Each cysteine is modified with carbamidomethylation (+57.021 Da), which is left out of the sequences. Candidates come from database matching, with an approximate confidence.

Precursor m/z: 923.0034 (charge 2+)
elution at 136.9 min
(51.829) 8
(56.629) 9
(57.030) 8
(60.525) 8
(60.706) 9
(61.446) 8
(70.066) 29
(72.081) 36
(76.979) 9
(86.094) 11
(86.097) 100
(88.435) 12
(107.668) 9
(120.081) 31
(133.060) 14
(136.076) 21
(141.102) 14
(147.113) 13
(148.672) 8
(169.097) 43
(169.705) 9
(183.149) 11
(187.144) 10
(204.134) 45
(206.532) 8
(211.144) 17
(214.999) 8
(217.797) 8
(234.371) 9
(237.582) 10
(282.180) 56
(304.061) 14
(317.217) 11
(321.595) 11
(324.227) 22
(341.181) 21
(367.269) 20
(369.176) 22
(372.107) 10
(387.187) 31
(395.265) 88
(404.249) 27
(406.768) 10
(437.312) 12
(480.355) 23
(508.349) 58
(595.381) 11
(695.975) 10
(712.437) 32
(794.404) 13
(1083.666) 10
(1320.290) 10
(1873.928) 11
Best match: APILLSEDVLDQFSLGK, probability 0.99
PTMs: none | Chemical formula: C84H137N19O27 | Calculated mass: 1843.9931 Da | Mass error: -0.5 ppm | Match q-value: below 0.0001 | Protein match: Prephenate dehydrogenase [NADP(+)] (CNAG_01997, J9VXP6) | Protein positions: 295-311 | Observed mass: 1843.992 Da
Peak identities:
  70.066 immonium P
  72.081 immonium V
  86.097 immonium L/I
  120.081 immonium F
  141.102 a2
  147.113 y1
  169.097 b2
  183.149 int PI-28
  204.134 y2
  211.144 int PI
  282.180 b3
  317.217 y3
  324.227 int PIL
  367.269 a4
  395.265 b4
  404.249 y4
  437.312 int PILL
  480.355 a5
  508.349 b5
  595.381 b6
  794.404 y7

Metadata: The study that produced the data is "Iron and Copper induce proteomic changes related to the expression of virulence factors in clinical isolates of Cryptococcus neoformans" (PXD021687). Sample: Cryptococcus neoformans VNI. Sample conditions: strain: clinical isolate 2807 (VNI); material: cytoplasmic protein extract of yeast cells; medium: minimal medium. The enzyme used for digestion was trypsin. The mass spectrometer was Q Exactive HF.